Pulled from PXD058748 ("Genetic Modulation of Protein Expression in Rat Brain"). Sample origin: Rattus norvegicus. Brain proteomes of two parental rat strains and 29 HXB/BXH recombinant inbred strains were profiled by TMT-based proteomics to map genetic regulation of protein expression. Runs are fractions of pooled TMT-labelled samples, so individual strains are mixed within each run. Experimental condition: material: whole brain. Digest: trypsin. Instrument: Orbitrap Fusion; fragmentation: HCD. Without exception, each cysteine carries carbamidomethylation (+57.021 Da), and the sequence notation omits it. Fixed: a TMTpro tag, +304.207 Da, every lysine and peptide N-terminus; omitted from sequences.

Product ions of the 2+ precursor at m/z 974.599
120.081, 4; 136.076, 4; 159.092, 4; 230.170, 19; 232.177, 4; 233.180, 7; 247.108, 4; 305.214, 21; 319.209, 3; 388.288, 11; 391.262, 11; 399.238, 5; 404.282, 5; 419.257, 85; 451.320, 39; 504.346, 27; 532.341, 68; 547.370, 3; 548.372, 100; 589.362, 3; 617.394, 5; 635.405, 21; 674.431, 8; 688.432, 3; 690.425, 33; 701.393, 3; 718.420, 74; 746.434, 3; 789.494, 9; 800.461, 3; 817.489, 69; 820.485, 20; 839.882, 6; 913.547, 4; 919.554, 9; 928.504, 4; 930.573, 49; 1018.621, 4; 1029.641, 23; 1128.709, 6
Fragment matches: y1 +K (451.320), y2 +P (548.372), y3 +S (635.405), y5 +GQ (820.485), y6 +V (919.554), y7 +V (1018.621), b1 +N (419.257), b2 +L (532.341), b3 +W (718.420), b4 +V (817.489), b5 +L (930.573), b6 +V (1029.641), b7 +V (1128.709), y3-H2O (617.394), y4-NH3 (746.434), b3-NH3 (701.393), b4-NH3 (800.461), b5-NH3 (913.547), a1 (391.262), a2 (504.346), a3 (690.425), a4 (789.494), int. LWV (399.238), imm. W (159.092), intact tag (305.214)
Interpretation: NLWVLVVGQSPK
Match probability: 99%
Next best: none
Molecular formula: C79[13C]14H152N18[15N]4O22
Theoretical neutral mass: 1947.1803 Da
Explained intensity: 89%
Backbone bonds with an ion: 10 of 11
Source protein: Carboxypeptidase M (Cpm, A6IGT0)
Precursor neutral mass: 1947.183 Da
Order not fixed by the main ion series: G8-Q9